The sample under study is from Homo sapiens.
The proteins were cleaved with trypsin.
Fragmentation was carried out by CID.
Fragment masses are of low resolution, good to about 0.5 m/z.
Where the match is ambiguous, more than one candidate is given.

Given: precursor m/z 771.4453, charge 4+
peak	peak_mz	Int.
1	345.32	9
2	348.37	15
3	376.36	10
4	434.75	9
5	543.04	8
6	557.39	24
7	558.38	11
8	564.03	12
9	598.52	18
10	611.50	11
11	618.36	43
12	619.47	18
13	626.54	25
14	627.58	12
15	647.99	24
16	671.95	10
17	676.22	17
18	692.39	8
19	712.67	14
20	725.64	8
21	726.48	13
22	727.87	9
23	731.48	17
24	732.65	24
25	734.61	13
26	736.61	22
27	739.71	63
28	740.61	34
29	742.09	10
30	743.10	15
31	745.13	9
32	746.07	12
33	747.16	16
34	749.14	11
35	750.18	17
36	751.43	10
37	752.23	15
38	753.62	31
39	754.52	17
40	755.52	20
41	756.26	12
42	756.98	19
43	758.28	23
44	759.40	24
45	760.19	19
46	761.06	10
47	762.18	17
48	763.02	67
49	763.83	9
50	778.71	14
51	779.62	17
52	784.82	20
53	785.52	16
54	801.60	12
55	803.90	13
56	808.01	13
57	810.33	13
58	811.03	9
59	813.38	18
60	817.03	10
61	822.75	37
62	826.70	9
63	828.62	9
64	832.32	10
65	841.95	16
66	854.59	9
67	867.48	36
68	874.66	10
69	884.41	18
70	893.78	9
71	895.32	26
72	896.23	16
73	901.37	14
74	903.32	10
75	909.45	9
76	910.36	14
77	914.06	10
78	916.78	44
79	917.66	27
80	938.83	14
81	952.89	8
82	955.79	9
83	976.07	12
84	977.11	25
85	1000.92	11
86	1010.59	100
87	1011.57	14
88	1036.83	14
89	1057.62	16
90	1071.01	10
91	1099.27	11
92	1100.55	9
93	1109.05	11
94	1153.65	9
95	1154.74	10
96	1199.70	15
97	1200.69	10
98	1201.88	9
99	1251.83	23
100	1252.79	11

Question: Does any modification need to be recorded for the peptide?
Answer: Yes. Present: a TMT 6/10/11-plex tag on the N-terminus, a TMT 6/10/11-plex tag on K6 and a TMT 6/10/11-plex tag on K25.

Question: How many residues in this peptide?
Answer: 25 amino acid residues.

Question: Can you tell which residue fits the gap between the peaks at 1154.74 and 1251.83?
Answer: That is a gap of 97.09, so it matches proline (P) (residue mass 97.05).

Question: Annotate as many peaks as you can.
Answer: {"y1 +K[+229.1629]": 376.36, "y4 +GQG": 618.36, "y5 +L": 731.48, "y10": 1154.74, "y11 +P": 1251.83, "y12 2+ +V": 676.22, "y17 2+": 895.32, "b1 +[+229.1629]-D": 345.32, "b3 +VL": 557.39, "b6 2+ +PDK[+229.1629]": 564.03, "b13 2+": 867.48, "b14 2+ +V": 916.78, "b21 3+": 822.75, "b3 M+1": 558.38, "y4 M+1": 619.47, "y11 M+1": 1252.79}

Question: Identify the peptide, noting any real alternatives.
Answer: [+229.1629]-DVLPDK[+229.1629]PAPGAVNVPAAGSHLGQGK[+229.1629] 99%

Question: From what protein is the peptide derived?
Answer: G2 and S phase-expressed protein 1 (GTSE1, Q9NYZ3), residues 277 to 301.

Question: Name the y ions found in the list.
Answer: y1, y4, y5, y10, y11, y12 and y17.

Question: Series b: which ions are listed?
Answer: b1, b3, b6, b13, b14 and b21.